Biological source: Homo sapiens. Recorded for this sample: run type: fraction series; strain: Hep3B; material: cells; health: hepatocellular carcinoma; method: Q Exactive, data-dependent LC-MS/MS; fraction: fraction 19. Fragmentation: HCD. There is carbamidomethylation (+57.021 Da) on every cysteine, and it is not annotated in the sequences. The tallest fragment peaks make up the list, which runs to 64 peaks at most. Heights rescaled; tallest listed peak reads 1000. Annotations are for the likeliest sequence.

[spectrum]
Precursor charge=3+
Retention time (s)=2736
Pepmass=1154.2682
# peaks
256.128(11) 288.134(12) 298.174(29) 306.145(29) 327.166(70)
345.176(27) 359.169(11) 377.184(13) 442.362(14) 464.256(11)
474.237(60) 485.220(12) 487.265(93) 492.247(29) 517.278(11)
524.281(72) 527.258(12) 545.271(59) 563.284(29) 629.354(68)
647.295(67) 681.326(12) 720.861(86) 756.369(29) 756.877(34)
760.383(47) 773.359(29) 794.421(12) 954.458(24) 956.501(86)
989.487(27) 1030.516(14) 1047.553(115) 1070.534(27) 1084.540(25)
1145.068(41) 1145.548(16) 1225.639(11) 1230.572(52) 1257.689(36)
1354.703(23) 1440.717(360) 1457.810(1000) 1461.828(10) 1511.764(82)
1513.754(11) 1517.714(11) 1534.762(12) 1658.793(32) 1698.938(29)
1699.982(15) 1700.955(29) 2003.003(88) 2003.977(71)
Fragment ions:
int. SAF-H2O	288.134
int. SAF	306.145
int. SVSA	345.176
int. SAFA	377.184
int. PICN	485.220
y4	487.265
y9-NH3^2	527.258
y5	647.295
y12^2	720.861
y13^2	756.369
y13^2+i	756.877
y6	760.383
y8	956.501
y9	1070.534
y10	1230.572
y12	1440.717
y13	1511.764
y14	1658.793
y18	2003.003
Potential peptides:
  ALICALKN(+0.98)PGKYKSVSAFAPICNPVLCPWGK 0.85
PTMs: deamidation on N8
Elemental formula: C158H250N40O41S3
Error: -1.2 ppm
Intensity explained: 37%
Cleavages seen: 10 of 30
Protein: S-formylglutathione hydrolase (ESD, P10768)
Residues: 155-185